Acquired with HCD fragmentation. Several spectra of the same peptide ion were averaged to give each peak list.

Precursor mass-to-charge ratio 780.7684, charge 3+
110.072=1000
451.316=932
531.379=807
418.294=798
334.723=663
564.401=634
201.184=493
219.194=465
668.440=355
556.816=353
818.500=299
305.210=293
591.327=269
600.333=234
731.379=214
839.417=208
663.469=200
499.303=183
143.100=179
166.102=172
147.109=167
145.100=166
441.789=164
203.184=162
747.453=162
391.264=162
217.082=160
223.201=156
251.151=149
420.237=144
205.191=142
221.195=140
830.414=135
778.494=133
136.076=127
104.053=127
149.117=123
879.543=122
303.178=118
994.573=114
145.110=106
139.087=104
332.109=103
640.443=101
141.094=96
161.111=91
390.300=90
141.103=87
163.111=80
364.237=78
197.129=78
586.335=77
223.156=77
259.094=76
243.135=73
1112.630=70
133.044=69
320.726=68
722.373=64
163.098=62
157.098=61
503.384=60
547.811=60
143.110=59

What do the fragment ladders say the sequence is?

Precursor m/z 780.7684, charge 3+, neutral mass 2339.283 Da.

Starting from water plus a proton (19.018), the y series reads from the C-terminus:
y1 451.316: +432.298 = K(+304.21)
y2 564.401: +113.085 = L/I
y3 663.469: +99.068 = V
y4 778.494: +115.025 = D
y5 879.543: +101.049 = T
y6 994.573: +115.030 = D
MH+ - last y ion: 1345.72 = unidentified residues

b series, N-terminal end first, starting from the mass of a proton (1.007):
b1 418.294: +417.287 = L/I with the terminal +304.21
b2 531.379: +113.085 = L/I
b3 668.440: +137.061 = H
b? 1112.630: +444.190 = unidentified residues

Given the precursor mass, the b ion at 1112.630 and the y ion at 994.573 break bonds that are 234.09 apart: a gap consistent with A + Y, or F + S, or H + P

Reading, N- to C-terminus: [iTRAQ8plex]-LLH[444.190][234.09]DTDVLK[iTRAQ8plex] (unresolved stretches are given as masses). Any L could be I.

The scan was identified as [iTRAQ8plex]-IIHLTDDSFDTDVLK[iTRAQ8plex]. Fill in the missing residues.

- LTDD: calculated 444.186, observed 444.190
- SF: calculated 234.100, observed 234.09
The whole peptide comes to 2339.283 Da, against 2339.283 measured.

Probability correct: 0.99
Fragment annotation:
451.316 → y_1
564.401 → y_2
663.469 → y_3
778.494 → y_4
879.543 → y_5
994.573 → y_6
418.294 → b_1
531.379 → b_2
668.440 → b_3
334.723 → b_3^2
391.264 → b_4^2
441.789 → b_5^2
499.303 → b_6^2
1112.630 → b_7
556.816 → b_7^2
600.333 → b_8^2
731.379 → b_10^2
839.417 → b_12^2
547.811 → b_7-H2O^2
591.327 → b_8-H2O^2
722.373 → b_10-H2O^2
830.414 → b_12-H2O^2
390.300 → a_1
503.384 → a_2
640.443 → a_3
217.082 → internal-TD
223.156 → internal-IH-CO
251.151 → internal-IH
332.109 → internal-TDD
364.237 → internal-IHL
110.072 → imm. H
305.210 → intact tag